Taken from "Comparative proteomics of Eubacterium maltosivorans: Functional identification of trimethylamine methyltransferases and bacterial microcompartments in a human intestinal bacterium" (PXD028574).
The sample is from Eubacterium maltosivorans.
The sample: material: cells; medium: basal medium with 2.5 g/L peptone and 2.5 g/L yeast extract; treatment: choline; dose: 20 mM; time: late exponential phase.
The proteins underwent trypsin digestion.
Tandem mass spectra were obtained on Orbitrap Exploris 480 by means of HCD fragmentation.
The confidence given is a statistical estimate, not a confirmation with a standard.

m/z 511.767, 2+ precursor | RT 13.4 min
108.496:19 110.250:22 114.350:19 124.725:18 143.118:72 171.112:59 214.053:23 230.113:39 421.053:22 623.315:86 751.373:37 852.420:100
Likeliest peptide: AVTQLYGDR, probability 90%
Formula: C44H71N13O15
Monoisotopic mass: 1021.5193 Da
Backbone bonds with an ion: 3 of 8
Measured neutral mass: 1021.519 Da
Fragment matches: 143.118 (a2), 171.112 (b2), 230.113 (internal-TQ), 623.315 (y5), 751.373 (y6), 852.420 (y7)